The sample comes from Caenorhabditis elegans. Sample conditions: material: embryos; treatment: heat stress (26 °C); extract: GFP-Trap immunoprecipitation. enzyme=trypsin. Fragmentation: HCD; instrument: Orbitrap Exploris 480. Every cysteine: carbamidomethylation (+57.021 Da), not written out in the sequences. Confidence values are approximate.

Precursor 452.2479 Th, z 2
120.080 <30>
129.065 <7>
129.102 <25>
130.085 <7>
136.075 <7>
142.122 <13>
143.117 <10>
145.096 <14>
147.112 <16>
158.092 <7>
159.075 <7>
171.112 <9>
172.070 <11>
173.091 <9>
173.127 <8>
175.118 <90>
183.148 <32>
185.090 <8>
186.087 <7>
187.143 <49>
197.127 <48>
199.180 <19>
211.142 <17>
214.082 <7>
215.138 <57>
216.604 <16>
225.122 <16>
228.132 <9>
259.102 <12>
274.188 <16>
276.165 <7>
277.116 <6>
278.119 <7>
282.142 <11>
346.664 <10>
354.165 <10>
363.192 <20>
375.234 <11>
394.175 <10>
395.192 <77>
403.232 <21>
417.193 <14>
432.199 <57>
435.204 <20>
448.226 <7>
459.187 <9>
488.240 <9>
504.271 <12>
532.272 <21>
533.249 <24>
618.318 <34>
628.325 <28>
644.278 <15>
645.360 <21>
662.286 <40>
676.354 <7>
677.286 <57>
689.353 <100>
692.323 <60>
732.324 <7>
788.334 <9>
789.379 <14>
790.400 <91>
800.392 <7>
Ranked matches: {"ITANEVTR": 0.99}
PTMs: none
Calculated monoisotopic mass: 902.4821 Da
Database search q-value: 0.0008
Source protein: SPK domain-containing protein (CELE_F28H6.4, Q9U3H5)
Position in protein: 882-889
Protein's organism: Caenorhabditis elegans
Observed mass: 902.481 Da
Stretches of unproven order: none
Peak identities: y1-NH3 at 158.092 | y1 at 175.118 | a2 at 187.143 | b2-H2O at 197.127 | b2 at 215.138 | y2 at 276.165 | y3 at 375.234 | y4 at 504.271 | y5 at 618.318 | b6 at 628.325 | y6 at 689.353 | y7 at 790.400